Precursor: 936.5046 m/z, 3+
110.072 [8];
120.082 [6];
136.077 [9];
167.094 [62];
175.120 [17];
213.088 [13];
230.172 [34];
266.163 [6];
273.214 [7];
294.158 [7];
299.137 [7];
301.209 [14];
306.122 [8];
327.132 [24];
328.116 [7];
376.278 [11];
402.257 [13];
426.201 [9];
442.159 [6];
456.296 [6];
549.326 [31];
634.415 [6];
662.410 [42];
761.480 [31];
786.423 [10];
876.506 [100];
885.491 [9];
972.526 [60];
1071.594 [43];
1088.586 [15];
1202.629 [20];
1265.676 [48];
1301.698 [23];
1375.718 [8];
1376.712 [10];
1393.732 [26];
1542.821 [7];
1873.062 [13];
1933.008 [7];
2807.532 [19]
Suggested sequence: [+229.1629]-ATFIVDPDNVIQH[+57.0215]VSVNNLNVGR - good
Modifications: a TMT 6/10/11-plex tag on the N-terminus and carbamidomethylation on H13
Error: -0.3 ppm
Share of listed intensity explained: 81%
Cleavages seen: 16 of 22
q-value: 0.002
Protein: Alkyl hydroperoxide reductase C (H16_A1460, Q0KBM6)
Neutral mass: 2806.492 Da
Residues the ladder does not order: P7-D8, N17-G22
Fragment matches: imm. H at 110.07, imm. F at 120.08, y1 at 175.12, int DP at 213.09, intact tag at 230.17, int H[+57.0215]V-28 at 266.16, a1 at 273.21, int H[+57.0215]V at 294.16, b1 at 301.21, int PDN at 327.13, int DPD at 328.12, b2 at 402.26, int PDNV at 426.20, int DPDN at 442.16, b3 at 549.33, a4 at 634.42, b4 at 662.41, b5 at 761.48, y7 at 786.42, b6 at 876.51, y8 at 885.49, y9 at 972.53, y10 at 1071.59, b8 at 1088.59, b9 at 1202.63, y11 at 1265.68, b10 at 1301.70, y12-18 at 1375.72, y12-17 at 1376.71, y12 at 1393.73

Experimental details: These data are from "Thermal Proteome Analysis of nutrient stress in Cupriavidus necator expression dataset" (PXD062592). Sample: Cupriavidus necator H16. Recorded for this sample: strain: H16; material: cells. Proteolysis: trypsin. The mass spectrometer used for acquisition was Q Exactive. Peaks come from MaxQuant's processed lists, in which most multiply charged fragments are given as 1+.